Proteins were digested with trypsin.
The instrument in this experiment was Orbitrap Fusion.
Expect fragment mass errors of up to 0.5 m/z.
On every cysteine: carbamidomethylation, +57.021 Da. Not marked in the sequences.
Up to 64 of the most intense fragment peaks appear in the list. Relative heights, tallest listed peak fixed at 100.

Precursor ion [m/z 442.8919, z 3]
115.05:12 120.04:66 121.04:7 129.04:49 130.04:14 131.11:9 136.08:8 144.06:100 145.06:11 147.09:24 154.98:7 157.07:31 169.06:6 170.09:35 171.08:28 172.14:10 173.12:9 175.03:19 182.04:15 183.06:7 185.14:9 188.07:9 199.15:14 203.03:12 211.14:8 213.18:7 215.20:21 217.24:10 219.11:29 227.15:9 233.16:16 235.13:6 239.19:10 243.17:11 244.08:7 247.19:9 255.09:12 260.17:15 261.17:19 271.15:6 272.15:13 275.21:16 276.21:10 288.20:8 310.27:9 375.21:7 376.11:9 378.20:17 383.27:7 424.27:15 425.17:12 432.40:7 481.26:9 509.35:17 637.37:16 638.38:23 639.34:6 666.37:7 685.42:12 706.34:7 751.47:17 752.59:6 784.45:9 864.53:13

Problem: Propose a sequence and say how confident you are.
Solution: SDMELLESFKK (prob. 0.99)

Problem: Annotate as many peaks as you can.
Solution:
| m/z | ion |
|---|---|
| 120.04 | imm(F) |
| 129.04 | y_1-H2O |
| 147.09 | y_1 |
| 175.03 | a_2 |
| 203.03 | b_2 |
| 275.21 | y_2 |
| 509.35 | y_4 |
| 638.38 | y_5 |
| 639.34 | y_5 M+1 |
| 751.47 | y_6 |
| 752.59 | y_6 M+1 |
| 864.53 | y_7 |